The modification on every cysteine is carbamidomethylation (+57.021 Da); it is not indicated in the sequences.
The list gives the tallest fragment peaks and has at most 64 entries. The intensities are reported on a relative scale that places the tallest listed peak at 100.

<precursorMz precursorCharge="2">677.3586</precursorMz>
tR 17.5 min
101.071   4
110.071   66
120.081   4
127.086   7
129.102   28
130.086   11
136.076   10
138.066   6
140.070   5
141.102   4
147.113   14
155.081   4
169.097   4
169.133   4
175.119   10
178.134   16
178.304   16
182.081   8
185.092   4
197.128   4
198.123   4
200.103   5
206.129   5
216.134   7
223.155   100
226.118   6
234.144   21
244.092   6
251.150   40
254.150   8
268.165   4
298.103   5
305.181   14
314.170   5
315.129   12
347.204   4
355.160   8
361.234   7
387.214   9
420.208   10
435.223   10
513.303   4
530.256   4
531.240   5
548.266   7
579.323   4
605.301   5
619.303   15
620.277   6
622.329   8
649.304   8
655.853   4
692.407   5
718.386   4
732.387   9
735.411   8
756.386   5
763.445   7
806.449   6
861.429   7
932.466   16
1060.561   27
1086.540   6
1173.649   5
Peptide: HIK(carb)AELAQDASK
Posterior probability: 85%
Other contenders: none of these (15%)
Modifications: carbamylation on K3
Elemental formula: C57H96N18O20
Calculated monoisotopic mass: 1352.7048 Da
Bonds covered: 10 of 11
Protein match: ATP synthase subunit gamma (O3P69_007972, A0AAW0T0H7)
Location: 108-119
Stretches of unproven order: H1-I2
Fragment matches:
  101.07 Q immonium
  110.07 H immonium
  129.10 y1-H2O
  130.09 y1-NH3
  147.11 y1
  200.10 internal AQ
  216.13 y2-H2O
  223.16 a2
  234.14 y2
  244.09 internal QD
  251.15 b2
  305.18 y3
  314.17 internal AEL
  315.13 internal AQD
  420.21 y4
  530.26 y5-H2O
  531.24 y5-NH3
  548.27 y5
  605.30 b5-NH3
  619.30 y6
  622.33 b5
  718.39 b6-NH3
  732.39 y7
  735.41 b6
  806.45 b7
  861.43 y8
  932.47 y9
  1086.54 y10-NH3

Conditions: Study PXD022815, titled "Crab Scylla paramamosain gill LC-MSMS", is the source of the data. The specimen is from Scylla paramamosain. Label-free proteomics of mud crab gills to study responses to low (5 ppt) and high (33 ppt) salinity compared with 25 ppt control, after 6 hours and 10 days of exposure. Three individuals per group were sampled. Protease for the digest: trypsin. The instrument in this experiment was Orbitrap Fusion Lumos; ions were fragmented by HCD.